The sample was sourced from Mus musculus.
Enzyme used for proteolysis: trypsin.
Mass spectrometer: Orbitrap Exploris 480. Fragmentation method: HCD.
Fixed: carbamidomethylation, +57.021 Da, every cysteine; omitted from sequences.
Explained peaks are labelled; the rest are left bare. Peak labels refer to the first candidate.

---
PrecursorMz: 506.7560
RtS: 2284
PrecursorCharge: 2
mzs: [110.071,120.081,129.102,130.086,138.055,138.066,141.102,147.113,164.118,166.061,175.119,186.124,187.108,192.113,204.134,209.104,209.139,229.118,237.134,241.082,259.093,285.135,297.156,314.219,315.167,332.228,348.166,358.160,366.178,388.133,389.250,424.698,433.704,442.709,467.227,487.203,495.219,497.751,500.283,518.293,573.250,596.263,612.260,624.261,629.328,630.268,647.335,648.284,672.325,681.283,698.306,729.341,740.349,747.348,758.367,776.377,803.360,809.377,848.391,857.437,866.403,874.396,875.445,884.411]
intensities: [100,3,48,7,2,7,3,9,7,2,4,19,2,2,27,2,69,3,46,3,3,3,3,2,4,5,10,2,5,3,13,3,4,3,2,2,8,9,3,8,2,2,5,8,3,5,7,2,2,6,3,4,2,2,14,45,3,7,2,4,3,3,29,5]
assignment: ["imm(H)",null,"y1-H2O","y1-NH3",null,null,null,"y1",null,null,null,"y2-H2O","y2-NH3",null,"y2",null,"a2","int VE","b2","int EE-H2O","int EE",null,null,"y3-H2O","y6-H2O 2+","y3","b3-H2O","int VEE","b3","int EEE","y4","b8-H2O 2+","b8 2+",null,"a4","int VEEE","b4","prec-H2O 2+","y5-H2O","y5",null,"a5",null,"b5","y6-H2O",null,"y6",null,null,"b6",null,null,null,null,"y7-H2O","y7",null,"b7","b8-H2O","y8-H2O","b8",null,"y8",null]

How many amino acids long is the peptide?
9 residues in total.

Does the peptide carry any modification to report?
Negative.

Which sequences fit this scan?
HVEEEGKGK
Estimated probability: 99%
Competing matches: nothing close

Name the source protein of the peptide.
Phosphoglycerate kinase 1 (Pgk1, P09411), residues 125 to 133 (shared; other genes: 1).

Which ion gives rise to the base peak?
The peak at m/z 110.071 is imm(H): the immonium ion of histidine.

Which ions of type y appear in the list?
y1, y2, y3, y4, y5, y6, y7 and y8.